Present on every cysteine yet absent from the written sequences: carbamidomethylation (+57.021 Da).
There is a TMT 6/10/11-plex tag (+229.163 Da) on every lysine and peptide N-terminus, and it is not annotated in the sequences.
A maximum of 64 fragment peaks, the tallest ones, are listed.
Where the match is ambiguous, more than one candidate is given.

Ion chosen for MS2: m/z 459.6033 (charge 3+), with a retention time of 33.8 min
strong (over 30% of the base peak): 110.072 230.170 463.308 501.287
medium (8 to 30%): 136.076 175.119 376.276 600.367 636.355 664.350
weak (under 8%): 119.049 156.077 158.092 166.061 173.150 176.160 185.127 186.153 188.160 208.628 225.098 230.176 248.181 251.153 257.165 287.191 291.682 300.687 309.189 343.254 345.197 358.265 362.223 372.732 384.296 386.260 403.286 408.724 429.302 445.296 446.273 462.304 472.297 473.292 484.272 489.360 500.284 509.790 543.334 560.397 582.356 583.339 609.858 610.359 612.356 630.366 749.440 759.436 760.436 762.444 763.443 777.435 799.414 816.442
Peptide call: GVDYIHSK, 0.99
Precursor mass error: +1.1 ppm; Matched intensity: 78%; Bond coverage: 7 of 7; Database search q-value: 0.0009; From protein: Interferon-induced, double-stranded RNA-activated protein kinase (EIF2AK2, P19525); Neutral mass: 1375.788 Da; Stretches of unproven order: none
Identified fragments: 110.072 imm H | 136.076 imm Y | 225.098 int. HS | 230.170 intact tag | 251.153 int. IH | 287.191 b1 | 291.682 y3-H2O 2+ | 300.687 y3 2+ | 358.265 a2 | 376.276 y1 | 386.260 b2 | 445.296 y2-H2O | 463.308 y2 | 473.292 a3 | 501.287 b3 | 582.356 y3-H2O | 583.339 y3-NH3 | 600.367 y3 | 636.355 a4 | 664.350 b4 | 749.440 a5 | 777.435 b5

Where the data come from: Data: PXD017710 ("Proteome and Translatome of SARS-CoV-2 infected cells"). This one is from Homo sapiens. Conditions of this sample: run type: fraction series; material: cells; fraction: 4. Proteins were subjected to digestion with trypsin. Mass spectrometer: Q Exactive HF. Fragmentation method: HCD.